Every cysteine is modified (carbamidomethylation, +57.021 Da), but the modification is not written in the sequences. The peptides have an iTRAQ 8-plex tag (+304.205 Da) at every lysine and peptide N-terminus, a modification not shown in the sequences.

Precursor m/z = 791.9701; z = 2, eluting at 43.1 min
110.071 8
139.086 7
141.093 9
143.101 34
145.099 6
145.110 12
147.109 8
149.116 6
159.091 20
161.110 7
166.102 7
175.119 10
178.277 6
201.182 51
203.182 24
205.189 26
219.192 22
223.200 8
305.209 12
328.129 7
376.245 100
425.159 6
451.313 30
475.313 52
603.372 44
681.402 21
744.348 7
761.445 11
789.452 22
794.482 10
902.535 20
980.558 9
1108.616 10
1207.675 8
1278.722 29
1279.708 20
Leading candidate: AVQWLTEK
Confidence: 0.99
Mods: only the fixed ones | Chemical formula: C59[13C]14H119N17[15N]2O19 | Theoretical neutral mass: 1581.9340 Da | Explained intensity: 52% | Cleavages seen: 6 of 7 | Observed mass: 1581.926 Da | Order taken from the database: T6-E7
Fragment ions:
159.091: immonium W
305.209: whole tag
376.245: b1
451.313: y1
475.313: b2
603.372: b3
681.402: y3
789.452: b4
794.482: y4
902.535: b5
980.558: y5
1108.616: y6
1207.675: y7

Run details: Peptides were generated by digestion with trypsin. MS used: Q Exactive.